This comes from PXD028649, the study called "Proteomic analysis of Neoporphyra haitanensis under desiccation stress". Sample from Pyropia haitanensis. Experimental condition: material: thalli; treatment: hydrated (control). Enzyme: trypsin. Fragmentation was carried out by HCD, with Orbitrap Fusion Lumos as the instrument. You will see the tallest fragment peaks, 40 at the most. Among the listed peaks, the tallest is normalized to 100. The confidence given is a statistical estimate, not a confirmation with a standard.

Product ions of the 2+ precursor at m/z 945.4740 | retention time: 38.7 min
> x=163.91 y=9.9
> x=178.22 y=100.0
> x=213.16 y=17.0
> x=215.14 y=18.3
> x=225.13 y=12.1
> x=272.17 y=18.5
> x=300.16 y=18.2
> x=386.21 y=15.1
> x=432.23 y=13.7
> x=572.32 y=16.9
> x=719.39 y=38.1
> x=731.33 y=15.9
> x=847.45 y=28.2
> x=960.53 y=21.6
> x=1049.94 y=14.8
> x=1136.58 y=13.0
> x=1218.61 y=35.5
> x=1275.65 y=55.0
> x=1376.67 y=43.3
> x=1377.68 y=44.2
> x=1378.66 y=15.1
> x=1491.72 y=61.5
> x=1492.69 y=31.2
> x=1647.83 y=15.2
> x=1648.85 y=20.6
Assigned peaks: 215.14 a2, 225.13 b2-H2O, 272.17 y2, 300.16 b3, 386.21 y3, 572.32 y5, 719.39 y6, 847.45 y7, 960.53 y8, 1218.61 y11, 1275.65 y12, 1376.67 y13, 1377.68 y13 M+1, 1491.72 y14, 1647.83 y16
Interpretation: EIGVDTGGSNIQFSVNPR 99%
Mods: none | Molecular formula: C80H128N24O29 | Mass error: +2.9 ppm | Share of listed intensity explained: 64% | Bonds covered: 12 of 17 | Observed mass: 1888.933 Da | Residues the ladder does not order: E1-I2, G8-N10, S14-V15, P17-R18